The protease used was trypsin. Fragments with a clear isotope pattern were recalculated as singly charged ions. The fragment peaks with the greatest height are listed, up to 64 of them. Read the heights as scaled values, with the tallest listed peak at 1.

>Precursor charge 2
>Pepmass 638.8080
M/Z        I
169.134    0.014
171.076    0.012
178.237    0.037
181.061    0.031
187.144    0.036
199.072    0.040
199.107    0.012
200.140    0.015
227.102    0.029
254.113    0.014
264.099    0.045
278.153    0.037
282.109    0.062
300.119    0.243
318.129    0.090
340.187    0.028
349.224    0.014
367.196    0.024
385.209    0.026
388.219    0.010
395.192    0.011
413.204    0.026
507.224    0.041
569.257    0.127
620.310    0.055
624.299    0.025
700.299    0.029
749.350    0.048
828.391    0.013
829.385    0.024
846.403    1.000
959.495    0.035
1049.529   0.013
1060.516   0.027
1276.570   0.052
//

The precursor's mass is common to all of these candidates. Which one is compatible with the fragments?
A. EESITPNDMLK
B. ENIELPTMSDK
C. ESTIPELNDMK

C, sequence ESTIPELNDMK. b and y ions that find a matching peak: 1 for A, 0 for B and 7 for C.

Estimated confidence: almost certain
Identified fragments: y2 (278.153), y4 (507.224), y5 (620.310), y6 (749.350), y7 (846.403), y8 (959.495), b3 (318.129), y7-H2O (828.391), y7-NH3 (829.385), b2-H2O (199.072), b3-H2O (300.119), b4-H2O (413.204), internal PE-CO (199.107), internal PE (227.102), internal IPE (340.187), internal PELND (569.257), internal PELNDM (700.299)